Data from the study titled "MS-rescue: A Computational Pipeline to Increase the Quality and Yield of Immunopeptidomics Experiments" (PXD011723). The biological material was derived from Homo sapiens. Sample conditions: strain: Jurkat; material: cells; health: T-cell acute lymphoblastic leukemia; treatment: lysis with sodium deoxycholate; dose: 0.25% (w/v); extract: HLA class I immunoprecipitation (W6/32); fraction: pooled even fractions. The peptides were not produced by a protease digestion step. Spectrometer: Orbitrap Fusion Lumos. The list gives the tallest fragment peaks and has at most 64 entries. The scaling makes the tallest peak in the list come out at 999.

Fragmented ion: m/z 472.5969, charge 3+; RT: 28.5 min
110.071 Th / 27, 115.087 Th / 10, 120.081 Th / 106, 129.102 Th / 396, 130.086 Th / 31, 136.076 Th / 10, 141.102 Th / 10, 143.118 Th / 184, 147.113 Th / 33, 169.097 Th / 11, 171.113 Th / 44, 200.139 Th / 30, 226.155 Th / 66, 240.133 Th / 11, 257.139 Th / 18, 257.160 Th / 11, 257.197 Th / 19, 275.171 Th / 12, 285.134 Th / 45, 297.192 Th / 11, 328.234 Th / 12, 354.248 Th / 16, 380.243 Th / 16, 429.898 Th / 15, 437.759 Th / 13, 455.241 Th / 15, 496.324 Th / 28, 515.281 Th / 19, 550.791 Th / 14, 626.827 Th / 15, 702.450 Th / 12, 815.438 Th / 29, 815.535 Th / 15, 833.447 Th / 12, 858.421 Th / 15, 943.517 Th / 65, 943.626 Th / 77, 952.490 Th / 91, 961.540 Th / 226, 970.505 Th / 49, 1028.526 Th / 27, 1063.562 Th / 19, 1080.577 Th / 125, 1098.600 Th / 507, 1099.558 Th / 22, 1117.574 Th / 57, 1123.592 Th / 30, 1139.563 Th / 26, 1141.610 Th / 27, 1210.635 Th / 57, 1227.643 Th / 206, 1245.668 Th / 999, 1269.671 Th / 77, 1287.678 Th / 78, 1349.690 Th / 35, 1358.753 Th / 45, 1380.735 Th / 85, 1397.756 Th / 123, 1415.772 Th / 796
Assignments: y1 at 147.113, y2 at 275.171, y6++ at 380.243, y7++ at 437.759, y8 at 961.540, y9 at 1098.600, y10 at 1245.668, y11 at 1358.753, b2 at 171.113, b4 at 455.241, b9 at 1028.526, b10 at 1141.610, b11 at 1269.671, y1-H2O at 129.102, y1-NH3 at 130.086, y2-H2O at 257.160, b10-H2O at 1123.592, b11-NH3++ at 626.827, a2 at 143.118, parent at 1415.772, internal-FH-CO at 257.139, internal-FH at 285.134, Imm-H at 110.071, Imm-F at 120.081
Top candidate: GLFHSDRSKLQK 0.99
Modifications: none
Calculated monoisotopic mass: 1414.7681 Da
Mass error: +0.5 ppm
Matched intensity: 71%
Bond coverage: 9 of 11
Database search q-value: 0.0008
From protein: Polyhomeotic-like protein 2 (PHC2, Q8IXK0)
Residues: 678-689
Species: Homo sapiens